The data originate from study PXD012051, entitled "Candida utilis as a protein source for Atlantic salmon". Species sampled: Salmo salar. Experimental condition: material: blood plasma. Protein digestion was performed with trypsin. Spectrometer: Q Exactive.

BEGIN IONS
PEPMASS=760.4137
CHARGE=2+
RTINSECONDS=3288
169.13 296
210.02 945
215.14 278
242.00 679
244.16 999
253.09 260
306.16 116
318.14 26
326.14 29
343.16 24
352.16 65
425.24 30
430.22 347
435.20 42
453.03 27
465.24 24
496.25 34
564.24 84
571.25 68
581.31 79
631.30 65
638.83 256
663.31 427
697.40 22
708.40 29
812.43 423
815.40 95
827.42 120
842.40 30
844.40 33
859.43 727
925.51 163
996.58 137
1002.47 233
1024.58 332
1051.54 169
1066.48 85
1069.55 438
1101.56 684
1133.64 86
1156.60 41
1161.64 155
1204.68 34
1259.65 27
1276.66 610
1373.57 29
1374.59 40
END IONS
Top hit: GRELLQDLVHDPK
Est. probability: 98%
Close rivals: nothing close
Molecular formula: C66H110N20O21
Explained intensity: 35%
Bonds covered: 6 of 12
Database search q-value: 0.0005
Source protein: Protein LEG1 homolog (LOC106571352, A0A1S3M9N9)
Species: Salmo salar
Measured neutral mass: 1518.813 Da
Marked peaks: y2 244.16, b3-NH3 326.14, internal VHD 352.16, internal DLVH 465.24, y4 496.25, b10 2+ 581.31, b11 2+ 638.83, b6 697.40, y6 708.40, b7 812.43, b8 925.51, a9 996.58, b9 1024.58, a10 1133.64, b10 1161.64, b11-NH3 1259.65, b11 1276.66